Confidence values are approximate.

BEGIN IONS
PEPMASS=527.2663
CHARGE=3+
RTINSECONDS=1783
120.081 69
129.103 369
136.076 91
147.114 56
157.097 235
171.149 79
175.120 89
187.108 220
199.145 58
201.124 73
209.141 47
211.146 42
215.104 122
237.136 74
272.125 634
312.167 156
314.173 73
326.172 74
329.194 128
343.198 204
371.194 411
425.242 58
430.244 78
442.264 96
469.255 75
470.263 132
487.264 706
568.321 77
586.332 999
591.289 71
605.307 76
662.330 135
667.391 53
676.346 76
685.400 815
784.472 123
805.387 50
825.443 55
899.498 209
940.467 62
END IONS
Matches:
#1 HVPEGAALEAGWNTK	0.90
Modified residues: none | Precursor error: -1.3 ppm | Backbone bonds with an ion: 7 of 14 | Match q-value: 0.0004 | Order not fixed by the main ion series: H1-V2, P3-A6, G11-T14
Peak assignments: y1 at 147.114, y5 at 605.307, y6 at 676.346, y7 at 805.387, b2 at 237.136, b6 at 591.289, b7 at 662.330, y1-H2O at 129.103, a2 at 209.141

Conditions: The peptides result from digestion with trypsin. Fragmentation technique: HCD.